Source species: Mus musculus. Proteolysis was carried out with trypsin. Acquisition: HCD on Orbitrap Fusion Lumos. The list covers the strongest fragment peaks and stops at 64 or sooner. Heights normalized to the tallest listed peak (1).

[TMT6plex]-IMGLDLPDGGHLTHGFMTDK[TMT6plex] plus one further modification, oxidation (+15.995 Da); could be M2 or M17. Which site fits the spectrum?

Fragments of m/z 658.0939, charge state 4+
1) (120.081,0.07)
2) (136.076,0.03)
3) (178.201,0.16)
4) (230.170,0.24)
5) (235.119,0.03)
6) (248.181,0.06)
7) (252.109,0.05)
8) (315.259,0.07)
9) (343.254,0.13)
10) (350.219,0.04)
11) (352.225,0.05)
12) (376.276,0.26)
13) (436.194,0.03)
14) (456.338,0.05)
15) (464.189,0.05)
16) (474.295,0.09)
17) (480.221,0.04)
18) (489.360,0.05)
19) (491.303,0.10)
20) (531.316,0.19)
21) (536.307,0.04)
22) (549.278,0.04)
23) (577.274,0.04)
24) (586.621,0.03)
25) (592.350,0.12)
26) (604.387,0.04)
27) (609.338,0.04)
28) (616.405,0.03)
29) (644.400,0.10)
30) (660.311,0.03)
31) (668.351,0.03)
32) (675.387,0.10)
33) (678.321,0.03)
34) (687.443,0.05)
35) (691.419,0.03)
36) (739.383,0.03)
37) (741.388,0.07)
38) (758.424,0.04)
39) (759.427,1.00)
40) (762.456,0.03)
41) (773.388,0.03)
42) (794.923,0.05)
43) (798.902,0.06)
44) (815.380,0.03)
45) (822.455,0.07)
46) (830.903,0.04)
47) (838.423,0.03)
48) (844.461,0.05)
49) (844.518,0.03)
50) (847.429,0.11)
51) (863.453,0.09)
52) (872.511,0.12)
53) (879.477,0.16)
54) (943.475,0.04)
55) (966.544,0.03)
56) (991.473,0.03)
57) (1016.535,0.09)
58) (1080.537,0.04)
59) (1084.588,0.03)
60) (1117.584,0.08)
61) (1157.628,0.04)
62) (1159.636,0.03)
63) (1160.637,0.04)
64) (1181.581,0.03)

The modification must be on M17, not on M2, to fit b_3 at 531.316, b_5 at 759.427 and b_6 at 872.511. The modified site is M17, giving [TMT6plex]-IMGLDLPDGGHLTHGFM[Oxidation]TDK[TMT6plex].

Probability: 99%
Fragment ions: y_1 = 376.28, y_2 = 491.30, y_3 = 592.35, y_4 = 739.38, y_6 = 943.48, y_7 = 1080.54, y_8 = 1181.58, y_12 2+ = 773.39, y_13 2+ = 830.90, y_14 3+ = 586.62, b_1 = 343.25, b_2 = 474.30, b_3 = 531.32, b_4 = 644.40, b_5 = 759.43, b_6 = 872.51, b_8 = 1084.59, b_11 2+ = 668.35, y_4-CH4SO = 675.39, y_5-CH4SO = 822.46, y_6-CH4SO = 879.48, y_7-CH4SO = 1016.54, y_8-CH4SO = 1117.58, y_12-CH4SO 2+ = 741.39, y_13-CH4SO 2+ = 798.90, b_15-H2O 2+ = 863.45, a_1 = 315.26, a_4 = 616.41, a_6 = 844.52, internal GGH = 252.11, internal PDGGH = 464.19, internal PDGGHL = 577.27, immonium F = 120.08, whole tag = 230.17